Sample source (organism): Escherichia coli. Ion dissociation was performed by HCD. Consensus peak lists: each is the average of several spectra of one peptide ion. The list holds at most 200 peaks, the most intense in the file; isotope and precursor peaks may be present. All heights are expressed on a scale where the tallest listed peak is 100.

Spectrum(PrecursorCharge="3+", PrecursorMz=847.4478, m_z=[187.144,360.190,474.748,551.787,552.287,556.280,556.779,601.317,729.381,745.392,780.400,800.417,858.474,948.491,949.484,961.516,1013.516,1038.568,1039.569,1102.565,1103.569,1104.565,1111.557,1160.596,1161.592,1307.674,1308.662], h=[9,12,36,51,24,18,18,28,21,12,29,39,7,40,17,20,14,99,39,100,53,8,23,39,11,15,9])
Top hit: LAHSSGINPAYLTIPM[+15.9949]LQASNLGR
Chance of being right: 0.90
PTMs: oxidation on M16; Theoretical neutral mass: 2539.3217 Da; Order not shown by the fragments: L1-N8, P9-A10, L12-I14, P15-M16, Q18-R24
Assignments: 474.748 is b10++, 551.787 is y10++, 552.287 is y10++ M+1, 556.280 is b11++, 556.779 is b11++ M+1, 745.392 is y7, 780.400 is b8, 858.474 is y8, 948.491 is b10, 949.484 is b10 M+1, 1038.568 is y10-CH4SO, 1039.569 is y10-CH4SO M+1, 1102.565 is y10, 1103.569 is y10 M+1, 1104.565 is y10 M+2, 1111.557 is b11, 1307.674 is b13-H2O, 1308.662 is b13-H2O M+1